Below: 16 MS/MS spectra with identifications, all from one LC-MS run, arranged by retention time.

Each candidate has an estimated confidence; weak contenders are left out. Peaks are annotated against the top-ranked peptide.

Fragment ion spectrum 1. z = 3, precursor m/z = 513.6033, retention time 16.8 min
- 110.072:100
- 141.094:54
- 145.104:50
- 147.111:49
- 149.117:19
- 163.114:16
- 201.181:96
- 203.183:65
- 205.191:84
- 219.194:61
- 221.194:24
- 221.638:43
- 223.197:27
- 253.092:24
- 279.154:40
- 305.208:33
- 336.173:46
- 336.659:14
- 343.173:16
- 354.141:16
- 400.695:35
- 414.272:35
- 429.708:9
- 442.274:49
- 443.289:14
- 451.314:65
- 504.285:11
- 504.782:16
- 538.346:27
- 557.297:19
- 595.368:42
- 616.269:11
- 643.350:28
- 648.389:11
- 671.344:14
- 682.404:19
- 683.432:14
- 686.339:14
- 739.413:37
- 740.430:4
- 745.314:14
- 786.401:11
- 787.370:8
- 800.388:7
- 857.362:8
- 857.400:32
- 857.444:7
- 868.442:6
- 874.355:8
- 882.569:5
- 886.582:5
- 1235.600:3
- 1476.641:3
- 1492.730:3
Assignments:
  451.314 y1
  538.346 y2
  595.368 y3
  682.404 y4
  739.413 y5
  442.274 b1
  221.638 b1(2+)
  557.297 b2
  279.154 b2(2+)
  671.344 b3
  336.173 b3(2+)
  800.388 b4
  400.695 b4(2+)
  857.400 b5
  414.272 a1
  643.350 a3
  110.072 Imm-H
ID: (itraq8)-HDNEGSGSK(itraq8)
Estimated confidence: 0.99
Modified residues: an iTRAQ 8-plex tag on the N-terminus and an iTRAQ 8-plex tag on K9 | Observed mass: 1537.788 Da

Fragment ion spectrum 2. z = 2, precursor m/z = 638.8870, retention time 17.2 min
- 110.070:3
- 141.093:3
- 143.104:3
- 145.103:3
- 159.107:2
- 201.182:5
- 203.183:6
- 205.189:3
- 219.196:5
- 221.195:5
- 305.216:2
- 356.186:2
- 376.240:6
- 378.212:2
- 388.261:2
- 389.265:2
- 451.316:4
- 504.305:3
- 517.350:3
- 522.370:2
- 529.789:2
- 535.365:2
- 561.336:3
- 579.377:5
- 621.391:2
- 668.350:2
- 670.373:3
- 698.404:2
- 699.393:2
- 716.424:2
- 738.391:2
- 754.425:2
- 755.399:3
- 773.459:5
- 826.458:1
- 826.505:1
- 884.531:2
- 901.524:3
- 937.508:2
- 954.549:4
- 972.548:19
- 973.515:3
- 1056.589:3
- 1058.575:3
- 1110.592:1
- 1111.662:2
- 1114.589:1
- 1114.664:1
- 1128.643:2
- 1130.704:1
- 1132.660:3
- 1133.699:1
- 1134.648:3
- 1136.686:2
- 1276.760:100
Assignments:
  451.316 y1
  579.377 y3
  716.424 y4
  773.459 y5
  901.524 y6
  504.305 b2
  561.336 b3
  755.399 b5
  378.212 b5(2+)
  826.458 b6
  738.391 b5-NH3
  1276.760 precursor
  110.070 Imm-H
  305.216 whole tag
ID: (itraq8)-AQGHGAK(itraq8)
Estimated confidence: 0.90
Modified residues: an iTRAQ 8-plex tag on the N-terminus and an iTRAQ 8-plex tag on K7 | Observed mass: 1275.759 Da

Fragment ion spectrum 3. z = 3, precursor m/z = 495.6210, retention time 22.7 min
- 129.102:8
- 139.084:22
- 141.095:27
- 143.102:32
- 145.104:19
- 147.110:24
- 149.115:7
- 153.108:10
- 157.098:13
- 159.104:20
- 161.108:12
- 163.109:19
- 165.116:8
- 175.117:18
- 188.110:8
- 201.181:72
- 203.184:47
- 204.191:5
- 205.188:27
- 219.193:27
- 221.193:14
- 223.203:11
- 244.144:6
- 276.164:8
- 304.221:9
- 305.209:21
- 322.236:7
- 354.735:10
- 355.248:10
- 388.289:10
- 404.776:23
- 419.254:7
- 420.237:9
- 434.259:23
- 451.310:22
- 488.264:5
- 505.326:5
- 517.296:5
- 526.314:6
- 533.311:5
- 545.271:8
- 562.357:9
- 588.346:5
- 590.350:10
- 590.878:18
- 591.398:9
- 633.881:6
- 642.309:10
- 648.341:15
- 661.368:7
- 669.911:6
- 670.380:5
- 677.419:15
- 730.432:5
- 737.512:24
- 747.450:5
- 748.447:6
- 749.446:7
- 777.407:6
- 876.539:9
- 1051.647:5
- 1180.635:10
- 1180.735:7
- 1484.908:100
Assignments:
  451.310 y1
  354.735 y3(2+)
  419.254 y4(2+)
  526.314 y6(2+)
  434.259 b1
  533.311 b2
  648.341 b3
  777.407 b4
  517.296 y6-H2O(2+)
  505.326 a2
  305.209 whole tag
ID: (itraq8)-EVDETRK(itraq8)
Estimated confidence: 0.85
Modified residues: an iTRAQ 8-plex tag on the N-terminus and an iTRAQ 8-plex tag on K7 | Observed mass: 1483.841 Da

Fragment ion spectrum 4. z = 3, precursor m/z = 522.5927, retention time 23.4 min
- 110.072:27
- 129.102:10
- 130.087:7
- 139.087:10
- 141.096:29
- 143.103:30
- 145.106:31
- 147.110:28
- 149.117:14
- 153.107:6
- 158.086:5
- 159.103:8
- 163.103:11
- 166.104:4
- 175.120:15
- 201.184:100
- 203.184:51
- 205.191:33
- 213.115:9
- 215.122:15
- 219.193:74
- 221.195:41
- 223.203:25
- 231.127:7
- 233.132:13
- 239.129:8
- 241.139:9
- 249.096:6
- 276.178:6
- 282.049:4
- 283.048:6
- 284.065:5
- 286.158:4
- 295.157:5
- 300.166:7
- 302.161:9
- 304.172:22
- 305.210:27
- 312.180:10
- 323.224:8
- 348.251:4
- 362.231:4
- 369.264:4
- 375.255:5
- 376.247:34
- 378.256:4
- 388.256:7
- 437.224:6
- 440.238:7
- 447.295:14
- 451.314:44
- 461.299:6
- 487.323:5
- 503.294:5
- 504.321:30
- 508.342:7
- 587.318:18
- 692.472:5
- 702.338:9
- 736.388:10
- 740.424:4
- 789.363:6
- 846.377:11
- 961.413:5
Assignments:
  175.120 y1
  312.180 y2
  440.238 y3
  702.338 y5
  789.363 y6
  846.377 y7
  961.413 y8
  376.247 b1
  447.295 b2
  348.251 a1
  110.072 Imm-H
ID: (itraq8)-AAGTDGSDFQHR
Estimated confidence: 0.90
Modified residues: an iTRAQ 8-plex tag on the N-terminus | Observed mass: 1564.756 Da

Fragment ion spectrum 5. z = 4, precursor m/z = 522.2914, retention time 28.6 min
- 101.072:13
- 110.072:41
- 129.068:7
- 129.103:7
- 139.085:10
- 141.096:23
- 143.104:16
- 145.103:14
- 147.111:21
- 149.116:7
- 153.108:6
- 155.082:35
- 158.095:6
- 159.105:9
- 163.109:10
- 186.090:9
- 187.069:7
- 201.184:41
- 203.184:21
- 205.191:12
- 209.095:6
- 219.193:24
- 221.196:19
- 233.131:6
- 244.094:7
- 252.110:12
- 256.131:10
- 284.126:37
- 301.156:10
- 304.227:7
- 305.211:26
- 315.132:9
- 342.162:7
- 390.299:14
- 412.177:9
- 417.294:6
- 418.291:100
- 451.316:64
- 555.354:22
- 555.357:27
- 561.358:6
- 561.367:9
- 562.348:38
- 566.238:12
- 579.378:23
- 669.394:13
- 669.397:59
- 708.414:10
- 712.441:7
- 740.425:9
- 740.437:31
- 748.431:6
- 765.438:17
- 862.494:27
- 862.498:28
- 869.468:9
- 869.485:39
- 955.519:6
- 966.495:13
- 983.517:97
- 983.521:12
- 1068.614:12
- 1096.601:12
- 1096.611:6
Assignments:
  451.316 y1
  579.378 y2
  708.414 y3
  765.438 y4
  862.494 y5
  418.291 b1
  555.354 b2
  669.397 b3
  740.437 b4
  869.485 b5
  983.521 b6
  1096.601 b7
  561.367 y2-H2O
  562.348 y2-NH3
  966.495 b6-NH3
  390.299 a1
  712.441 a4
  955.519 a6
  1068.614 a7
  155.082 internal PG
  187.069 internal GE
  244.094 internal EN
  252.110 internal HN
  315.132 internal NAE
  101.072 Imm-Q
  110.072 Imm-H
  305.211 whole tag
ID: (itraq8)-IHNAENIQPGEQK(itraq8)
Estimated confidence: 0.99
Modified residues: an iTRAQ 8-plex tag on the N-terminus and an iTRAQ 8-plex tag on K13 | Observed mass: 2085.136 Da

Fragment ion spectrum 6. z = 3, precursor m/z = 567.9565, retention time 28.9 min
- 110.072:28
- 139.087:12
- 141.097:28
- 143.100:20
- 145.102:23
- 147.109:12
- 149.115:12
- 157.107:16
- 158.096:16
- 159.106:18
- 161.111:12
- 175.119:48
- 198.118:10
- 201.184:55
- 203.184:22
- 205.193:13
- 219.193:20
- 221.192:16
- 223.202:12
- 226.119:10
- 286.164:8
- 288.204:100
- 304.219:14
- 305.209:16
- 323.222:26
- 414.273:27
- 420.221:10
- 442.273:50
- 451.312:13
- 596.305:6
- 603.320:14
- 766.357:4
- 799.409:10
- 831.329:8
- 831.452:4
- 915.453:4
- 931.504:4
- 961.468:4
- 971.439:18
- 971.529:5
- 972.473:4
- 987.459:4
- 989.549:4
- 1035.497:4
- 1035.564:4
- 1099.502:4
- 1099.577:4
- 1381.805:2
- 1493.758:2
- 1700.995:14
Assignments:
  175.119 y1
  288.204 y2
  442.273 b1
  420.221 b5(2+)
  110.072 Imm-H
ID: (itraq8)-HPQGDM(ox)IAEDIR
Estimated confidence: 0.99
Modified residues: an iTRAQ 8-plex tag on the N-terminus and oxidation on M6 | Observed mass: 1700.848 Da

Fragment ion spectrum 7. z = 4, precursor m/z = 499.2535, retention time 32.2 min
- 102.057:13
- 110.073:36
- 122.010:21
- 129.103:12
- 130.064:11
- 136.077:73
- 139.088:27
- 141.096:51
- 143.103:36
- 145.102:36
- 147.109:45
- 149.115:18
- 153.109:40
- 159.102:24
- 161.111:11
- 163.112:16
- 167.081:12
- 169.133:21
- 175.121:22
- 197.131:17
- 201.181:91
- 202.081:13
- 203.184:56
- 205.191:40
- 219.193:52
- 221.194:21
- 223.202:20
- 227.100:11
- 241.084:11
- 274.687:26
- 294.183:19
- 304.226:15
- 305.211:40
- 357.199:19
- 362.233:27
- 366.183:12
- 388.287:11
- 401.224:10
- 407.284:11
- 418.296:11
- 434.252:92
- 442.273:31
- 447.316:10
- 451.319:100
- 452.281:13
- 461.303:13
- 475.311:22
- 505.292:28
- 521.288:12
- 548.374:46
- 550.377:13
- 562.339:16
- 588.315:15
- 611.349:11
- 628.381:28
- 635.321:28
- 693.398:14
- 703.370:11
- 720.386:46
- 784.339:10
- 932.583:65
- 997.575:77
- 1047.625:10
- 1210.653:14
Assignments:
  451.319 y1
  550.377 y2
  932.583 y5
  1047.625 y6
  1210.653 y7
  434.252 b1
  521.288 b2
  635.321 b3
  784.339 b4
  136.077 Imm-Y
  305.211 whole tag
ID: (itraq8)-ESNC(mmts)YDPERVK(itraq8)
Estimated confidence: 0.99
Modified residues: an iTRAQ 8-plex tag on the N-terminus, methylthio (MMTS) blocking on C4 and an iTRAQ 8-plex tag on K11 | Observed mass: 1992.985 Da

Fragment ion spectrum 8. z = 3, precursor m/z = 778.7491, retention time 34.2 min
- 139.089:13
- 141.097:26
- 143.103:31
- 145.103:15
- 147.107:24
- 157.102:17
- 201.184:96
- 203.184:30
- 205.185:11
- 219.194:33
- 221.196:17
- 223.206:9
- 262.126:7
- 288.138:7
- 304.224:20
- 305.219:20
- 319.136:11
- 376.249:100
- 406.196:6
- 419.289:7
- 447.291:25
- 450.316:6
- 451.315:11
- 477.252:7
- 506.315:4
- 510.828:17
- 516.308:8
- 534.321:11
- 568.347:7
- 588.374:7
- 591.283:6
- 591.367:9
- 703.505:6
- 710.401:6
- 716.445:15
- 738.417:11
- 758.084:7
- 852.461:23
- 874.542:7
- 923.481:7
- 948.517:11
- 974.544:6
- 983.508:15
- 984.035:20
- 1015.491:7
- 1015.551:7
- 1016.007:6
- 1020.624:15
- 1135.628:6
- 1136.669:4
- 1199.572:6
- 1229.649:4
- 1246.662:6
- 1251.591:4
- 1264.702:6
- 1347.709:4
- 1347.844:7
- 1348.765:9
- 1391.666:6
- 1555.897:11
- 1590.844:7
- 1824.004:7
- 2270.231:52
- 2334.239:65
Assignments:
  451.315 y1
  510.828 y6(2+)
  568.347 y7(2+)
  1264.702 y8
  376.249 b1
  447.291 b2
  534.321 b3
  738.417 b5
  852.461 b6
  923.481 b7
  1199.572 b9
  516.308 b3-H2O
  419.289 a2
  506.315 a3
  2334.239 precursor
ID: (itraq8)-AASGFNAM(ox)EDAQTLRK(itraq8)
Estimated confidence: 0.99
Modified residues: an iTRAQ 8-plex tag on the N-terminus, oxidation on M8 and an iTRAQ 8-plex tag on K16 | Observed mass: 2333.225 Da

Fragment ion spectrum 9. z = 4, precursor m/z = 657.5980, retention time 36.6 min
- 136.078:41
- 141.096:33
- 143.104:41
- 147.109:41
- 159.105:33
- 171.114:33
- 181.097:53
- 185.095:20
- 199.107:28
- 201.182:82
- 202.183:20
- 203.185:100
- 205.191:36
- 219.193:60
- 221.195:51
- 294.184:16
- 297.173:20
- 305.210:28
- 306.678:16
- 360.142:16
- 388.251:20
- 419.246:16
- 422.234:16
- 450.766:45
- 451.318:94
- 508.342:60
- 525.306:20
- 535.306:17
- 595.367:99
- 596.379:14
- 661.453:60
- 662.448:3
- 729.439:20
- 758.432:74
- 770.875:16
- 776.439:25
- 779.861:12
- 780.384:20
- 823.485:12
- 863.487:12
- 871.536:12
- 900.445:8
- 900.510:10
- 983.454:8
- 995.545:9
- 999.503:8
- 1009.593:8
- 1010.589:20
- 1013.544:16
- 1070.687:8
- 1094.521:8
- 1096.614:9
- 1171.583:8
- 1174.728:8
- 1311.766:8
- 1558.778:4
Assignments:
  451.318 y1
  508.342 y2
  595.367 y3
  758.432 y4
  871.536 y5
  535.306 y7(2+)
  999.503 y16(2+)
  422.234 b5(2+)
  1558.778 b12
  525.306 b2-H2O
  306.678 b3-H2O(2+)
  995.545 b7-H2O
  1096.614 b8-H2O
  770.875 b12-H2O(2+)
  360.142 internal TEE
  136.078 Imm-Y
  305.210 whole tag
ID: (itraq8)-THSVNGITEEADPTIYSGK(itraq8)
Estimated confidence: 0.90
Modified residues: an iTRAQ 8-plex tag on the N-terminus and an iTRAQ 8-plex tag on K19 | Observed mass: 2626.363 Da

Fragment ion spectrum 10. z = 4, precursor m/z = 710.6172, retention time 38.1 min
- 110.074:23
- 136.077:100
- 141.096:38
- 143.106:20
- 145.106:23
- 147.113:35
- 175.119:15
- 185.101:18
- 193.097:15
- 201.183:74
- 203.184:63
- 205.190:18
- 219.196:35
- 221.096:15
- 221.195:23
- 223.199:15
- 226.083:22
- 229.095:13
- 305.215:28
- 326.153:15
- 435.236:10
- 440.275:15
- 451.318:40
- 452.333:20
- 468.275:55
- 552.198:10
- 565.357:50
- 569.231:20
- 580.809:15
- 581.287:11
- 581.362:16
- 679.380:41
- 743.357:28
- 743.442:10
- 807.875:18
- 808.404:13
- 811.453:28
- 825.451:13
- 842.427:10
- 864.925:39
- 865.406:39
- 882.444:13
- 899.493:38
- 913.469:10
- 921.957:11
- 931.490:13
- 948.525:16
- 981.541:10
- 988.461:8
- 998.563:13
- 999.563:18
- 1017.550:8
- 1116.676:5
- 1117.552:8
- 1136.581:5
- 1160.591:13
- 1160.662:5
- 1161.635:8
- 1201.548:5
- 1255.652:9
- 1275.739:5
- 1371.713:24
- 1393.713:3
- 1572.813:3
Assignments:
  451.318 y1
  565.357 y2
  899.493 y5
  998.563 y6
  468.275 b1
  581.362 b2
  811.453 b4
  948.525 b5
  1160.591 b7
  580.809 b7(2+)
  743.357 b10(2+)
  807.875 b11(2+)
  864.925 b12(2+)
  825.451 y4-NH3
  981.541 y6-NH3
  440.275 a1
  569.231 internal PNNEN
  110.074 Imm-H
  136.077 Imm-Y
  305.215 whole tag
ID: (itraq8)-YLTEHPDPNNENIVGYNNK(itraq8)
Estimated confidence: 0.99
Modified residues: an iTRAQ 8-plex tag on the N-terminus and an iTRAQ 8-plex tag on K19 | Observed mass: 2838.440 Da

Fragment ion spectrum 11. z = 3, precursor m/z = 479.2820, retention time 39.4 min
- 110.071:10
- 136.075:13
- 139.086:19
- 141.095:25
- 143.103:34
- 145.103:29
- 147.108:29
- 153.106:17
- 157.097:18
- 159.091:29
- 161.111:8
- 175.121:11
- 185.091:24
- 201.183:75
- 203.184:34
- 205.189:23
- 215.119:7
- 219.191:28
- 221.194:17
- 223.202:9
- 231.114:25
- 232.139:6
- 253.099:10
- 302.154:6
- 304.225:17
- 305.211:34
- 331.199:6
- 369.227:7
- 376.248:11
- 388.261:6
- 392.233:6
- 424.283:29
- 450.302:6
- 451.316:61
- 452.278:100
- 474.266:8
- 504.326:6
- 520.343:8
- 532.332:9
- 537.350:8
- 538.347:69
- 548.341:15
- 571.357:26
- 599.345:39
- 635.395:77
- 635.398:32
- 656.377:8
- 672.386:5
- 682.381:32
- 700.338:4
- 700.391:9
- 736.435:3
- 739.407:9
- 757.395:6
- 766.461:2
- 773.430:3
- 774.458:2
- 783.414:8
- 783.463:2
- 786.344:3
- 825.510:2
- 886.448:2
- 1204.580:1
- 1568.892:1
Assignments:
  451.316 y1
  538.347 y2
  635.398 y3
  452.278 b1
  599.345 b2
  700.391 b3
  682.381 b3-H2O
  424.283 a1
  305.211 whole tag
ID: (itraq8)-FFTTPSK(itraq8)
Estimated confidence: 0.99
Modified residues: an iTRAQ 8-plex tag on the N-terminus and an iTRAQ 8-plex tag on K7 | Observed mass: 1434.824 Da

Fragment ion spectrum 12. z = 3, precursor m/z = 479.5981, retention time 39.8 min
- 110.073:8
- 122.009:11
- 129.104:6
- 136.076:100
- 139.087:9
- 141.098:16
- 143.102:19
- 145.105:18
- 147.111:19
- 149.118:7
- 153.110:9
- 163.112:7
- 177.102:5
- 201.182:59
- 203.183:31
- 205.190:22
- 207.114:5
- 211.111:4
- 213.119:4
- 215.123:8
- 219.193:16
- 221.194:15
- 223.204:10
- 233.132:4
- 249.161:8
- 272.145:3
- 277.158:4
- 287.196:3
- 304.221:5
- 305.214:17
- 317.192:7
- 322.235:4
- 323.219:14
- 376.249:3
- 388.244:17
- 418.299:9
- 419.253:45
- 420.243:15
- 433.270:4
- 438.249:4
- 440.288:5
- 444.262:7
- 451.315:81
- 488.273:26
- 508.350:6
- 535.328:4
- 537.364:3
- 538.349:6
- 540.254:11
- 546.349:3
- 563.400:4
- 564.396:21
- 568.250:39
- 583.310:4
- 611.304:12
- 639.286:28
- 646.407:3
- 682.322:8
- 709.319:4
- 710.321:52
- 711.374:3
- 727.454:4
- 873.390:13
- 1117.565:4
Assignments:
  451.315 y1
  564.396 y2
  727.454 y3
  419.253 b1
  568.250 b2
  639.286 b3
  710.321 b4
  873.390 b5
  540.254 a2
  136.076 Imm-Y
ID: (itraq8)-NC(mmts)AAYLK(itraq8)
Estimated confidence: 0.99
Modified residues: an iTRAQ 8-plex tag on the N-terminus, methylthio (MMTS) blocking on C2 and an iTRAQ 8-plex tag on K7 | Observed mass: 1435.772 Da

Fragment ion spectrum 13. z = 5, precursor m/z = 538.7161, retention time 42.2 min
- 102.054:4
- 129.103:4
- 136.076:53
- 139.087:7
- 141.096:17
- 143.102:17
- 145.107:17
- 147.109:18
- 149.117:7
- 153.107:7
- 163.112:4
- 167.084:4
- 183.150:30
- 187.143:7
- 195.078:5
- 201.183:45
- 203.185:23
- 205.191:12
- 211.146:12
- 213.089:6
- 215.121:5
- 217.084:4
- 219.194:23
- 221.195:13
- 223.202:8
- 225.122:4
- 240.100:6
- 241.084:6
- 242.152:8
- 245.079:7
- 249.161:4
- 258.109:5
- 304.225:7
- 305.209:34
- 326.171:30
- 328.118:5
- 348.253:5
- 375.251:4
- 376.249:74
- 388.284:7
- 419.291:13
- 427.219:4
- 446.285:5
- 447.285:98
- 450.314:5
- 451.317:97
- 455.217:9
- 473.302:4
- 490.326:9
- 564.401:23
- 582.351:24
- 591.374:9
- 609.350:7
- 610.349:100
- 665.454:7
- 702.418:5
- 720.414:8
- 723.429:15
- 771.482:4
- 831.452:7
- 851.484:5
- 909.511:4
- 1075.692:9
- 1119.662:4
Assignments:
  451.317 y1
  564.401 y2
  665.454 y3
  909.511 y5
  1119.662 y7
  376.249 b1
  447.285 b2
  610.349 b3
  723.429 b4
  851.484 b5
  348.253 a1
  419.291 a2
  582.351 a3
  258.109 internal QE
  326.171 internal PLD
  490.326 internal GK(itraq8)
  591.374 internal TGK(itraq8)
  720.414 internal ETGK(itraq8)
  102.054 Imm-E
  136.076 Imm-Y
  305.209 whole tag
ID: (itraq8)-AAYLQETGK(itraq8)PLDETLK(itraq8)
Estimated confidence: 0.99
Modified residues: an iTRAQ 8-plex tag on the N-terminus, an iTRAQ 8-plex tag on K9 and an iTRAQ 8-plex tag on K16 | Observed mass: 2688.544 Da

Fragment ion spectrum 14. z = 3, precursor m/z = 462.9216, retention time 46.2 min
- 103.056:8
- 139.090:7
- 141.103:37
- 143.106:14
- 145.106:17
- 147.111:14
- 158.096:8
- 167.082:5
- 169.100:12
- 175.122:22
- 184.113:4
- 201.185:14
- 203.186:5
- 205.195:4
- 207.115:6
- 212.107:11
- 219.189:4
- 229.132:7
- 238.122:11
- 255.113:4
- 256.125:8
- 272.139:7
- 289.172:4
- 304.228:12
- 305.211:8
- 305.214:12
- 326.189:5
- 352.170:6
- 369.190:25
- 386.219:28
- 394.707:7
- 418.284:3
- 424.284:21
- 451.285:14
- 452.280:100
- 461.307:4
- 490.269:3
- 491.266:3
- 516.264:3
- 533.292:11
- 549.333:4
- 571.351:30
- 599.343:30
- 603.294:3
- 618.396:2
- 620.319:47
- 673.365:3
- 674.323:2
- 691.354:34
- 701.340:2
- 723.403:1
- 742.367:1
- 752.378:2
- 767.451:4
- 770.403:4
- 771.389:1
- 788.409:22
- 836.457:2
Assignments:
  175.122 y1
  386.219 y3
  533.292 y4
  620.319 y5
  691.354 y6
  788.409 y7
  394.707 y7(2+)
  452.280 b1
  599.343 b2
  767.451 b4
  158.096 y1-NH3
  272.139 y2-NH3
  369.190 y3-NH3
  516.264 y4-NH3
  603.294 y5-NH3
  674.323 y6-NH3
  770.403 y7-H2O
  771.389 y7-NH3
  836.457 b5-H2O
  424.284 a1
  571.351 a2
  141.103 internal PA-CO
  169.100 internal PA
  305.214 whole tag
ID: (itraq8)-FFPASFPNR
Estimated confidence: 0.99
Modified residues: an iTRAQ 8-plex tag on the N-terminus | Observed mass: 1385.743 Da

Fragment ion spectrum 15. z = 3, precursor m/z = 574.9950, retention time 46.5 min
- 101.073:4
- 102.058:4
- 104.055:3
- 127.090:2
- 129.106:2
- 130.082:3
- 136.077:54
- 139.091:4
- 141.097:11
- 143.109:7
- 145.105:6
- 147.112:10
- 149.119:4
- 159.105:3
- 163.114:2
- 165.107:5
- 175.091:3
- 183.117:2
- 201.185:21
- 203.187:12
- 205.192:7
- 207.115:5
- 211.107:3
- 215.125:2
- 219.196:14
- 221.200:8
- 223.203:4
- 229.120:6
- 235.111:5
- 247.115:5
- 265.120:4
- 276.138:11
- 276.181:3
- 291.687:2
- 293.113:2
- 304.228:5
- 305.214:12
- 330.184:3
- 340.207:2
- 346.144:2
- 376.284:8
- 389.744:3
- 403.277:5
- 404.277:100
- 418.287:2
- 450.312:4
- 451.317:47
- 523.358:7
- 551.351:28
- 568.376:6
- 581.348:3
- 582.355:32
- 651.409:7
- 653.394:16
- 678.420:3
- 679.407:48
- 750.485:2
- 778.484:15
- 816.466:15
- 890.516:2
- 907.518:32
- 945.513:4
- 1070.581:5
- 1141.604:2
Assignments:
  451.317 y1
  582.355 y2
  291.687 y2(2+)
  653.394 y3
  816.466 y4
  945.513 y5
  404.277 b1
  551.351 b2
  679.407 b3
  778.484 b4
  907.518 b5
  1070.581 b6
  1141.604 b7
  376.284 a1
  523.358 a2
  651.409 a3
  750.485 a4
  265.120 internal EY-CO
  293.113 internal EY
  104.055 Imm-M
  136.077 Imm-Y
  305.214 whole tag
ID: (itraq8)-VFQVEYAMK(itraq8)
Estimated confidence: 0.99
Modified residues: an iTRAQ 8-plex tag on the N-terminus and an iTRAQ 8-plex tag on K9 | Observed mass: 1721.963 Da

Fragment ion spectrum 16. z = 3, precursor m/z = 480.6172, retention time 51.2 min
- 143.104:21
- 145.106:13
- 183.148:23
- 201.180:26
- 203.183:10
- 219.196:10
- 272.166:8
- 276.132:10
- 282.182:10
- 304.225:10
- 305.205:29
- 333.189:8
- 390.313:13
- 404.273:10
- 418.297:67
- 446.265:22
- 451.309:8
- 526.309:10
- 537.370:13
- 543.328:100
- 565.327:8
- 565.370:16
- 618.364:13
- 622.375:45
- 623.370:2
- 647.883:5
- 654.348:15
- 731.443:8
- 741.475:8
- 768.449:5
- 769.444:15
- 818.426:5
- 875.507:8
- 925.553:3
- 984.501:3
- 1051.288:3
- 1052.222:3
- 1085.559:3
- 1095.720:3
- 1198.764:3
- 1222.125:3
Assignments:
  333.189 y3
  446.265 y4
  543.328 y5
  272.166 y5(2+)
  418.297 b1
  565.370 b2
  622.375 b3
  769.444 b4
  526.309 y5-NH3
  654.348 y6-NH3
  537.370 a2
  276.132 internal FQ
  282.182 internal PLA
ID: (itraq8)-LFGFQPLASR
Estimated confidence: 0.99
Modified residues: an iTRAQ 8-plex tag on the N-terminus | Observed mass: 1438.830 Da

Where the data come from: The sample comes from Homo sapiens. Conditions of this sample: strain: Calu-3; material: cells. Digestion enzyme: trypsin. Analysis was carried out on TripleTOF 5600.